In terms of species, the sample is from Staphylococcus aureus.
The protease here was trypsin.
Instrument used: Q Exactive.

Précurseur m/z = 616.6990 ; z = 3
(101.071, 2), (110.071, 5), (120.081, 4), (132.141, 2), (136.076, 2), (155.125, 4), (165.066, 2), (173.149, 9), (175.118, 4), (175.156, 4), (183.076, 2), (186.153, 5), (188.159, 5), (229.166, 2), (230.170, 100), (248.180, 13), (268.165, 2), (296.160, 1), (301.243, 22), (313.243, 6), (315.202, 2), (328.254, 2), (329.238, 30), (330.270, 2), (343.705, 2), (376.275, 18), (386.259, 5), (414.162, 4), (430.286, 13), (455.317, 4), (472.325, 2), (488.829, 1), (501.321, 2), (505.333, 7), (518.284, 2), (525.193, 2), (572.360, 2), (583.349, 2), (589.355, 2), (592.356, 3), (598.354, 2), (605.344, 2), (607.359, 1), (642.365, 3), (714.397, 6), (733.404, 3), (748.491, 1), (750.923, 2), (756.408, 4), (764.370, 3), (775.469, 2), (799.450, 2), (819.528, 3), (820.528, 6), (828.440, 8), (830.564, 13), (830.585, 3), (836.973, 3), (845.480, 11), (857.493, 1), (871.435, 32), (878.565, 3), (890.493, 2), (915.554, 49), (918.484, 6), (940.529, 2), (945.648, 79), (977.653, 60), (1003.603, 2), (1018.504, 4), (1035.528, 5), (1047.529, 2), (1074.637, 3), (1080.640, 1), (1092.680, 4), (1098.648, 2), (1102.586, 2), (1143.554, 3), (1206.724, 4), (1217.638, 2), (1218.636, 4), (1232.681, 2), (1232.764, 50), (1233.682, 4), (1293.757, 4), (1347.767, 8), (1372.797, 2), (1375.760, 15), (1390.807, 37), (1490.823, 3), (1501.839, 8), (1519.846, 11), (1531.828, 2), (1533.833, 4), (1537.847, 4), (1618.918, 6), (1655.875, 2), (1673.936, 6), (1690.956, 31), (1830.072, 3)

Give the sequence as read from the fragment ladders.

The precursor m/z of 616.6990 at charge 3+ translates to a neutral mass of 1847.075 Da.

Beginning at water plus a proton (19.018), read the y ions from the C-terminus:
y1 376.275: +357.257 = K(+229.16)
y3 830.585: +454.310 = a gap consistent with K(+229.16) + P
y4 977.653: +147.068 = F
y5 1092.680: +115.027 = D
y6 1206.724: +114.044 = N
y7 1293.757: +87.033 = S
y8 1390.807: +97.050 = P
y9 1519.846: +129.039 = E
Last y ion to MH+: 328.24 = V with the terminal +229.16

b series, read from the N-terminus, beginning at a proton (1.007):
b1 329.238: +328.231 = V with the terminal +229.16
b? 642.365: +313.127 = an unread stretch
b? 756.408: +114.043 = N
b? 871.435: +115.027 = D
b? 1018.504: +147.069 = F
b? 1375.760: +357.256 = K(+229.16)
Spacing between the final b ion and MH+ minus water: 454.31 = a gap consistent with K(+229.16) + P

From b 1375.760, y 376.275 and the neutral mass: 97.05 = P

[TMT6plex]-VEPSNDFK[TMT6plex]PK[TMT6plex], calculated mass 1847.076 Da, is the peptide that was matched.

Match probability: 99%
Matched peaks:
intact tag	230.170
y4	977.653
y8	1390.807
b6	871.435
b1	329.238
a1	301.243
y1	376.275
b8	1375.760
a2	430.286
y9	1519.846
a8	1347.767
y9-H2O	1501.839
internal-PSNDFK[TMT6plex]	918.484
y5	1092.680
immonium F	120.081
y7	1293.757
b7	1018.504
b5	756.408
internal-PSND	414.162
y6	1206.724
y2-H2O	455.317
b4	642.365
y3	830.585
y8-H2O	1372.797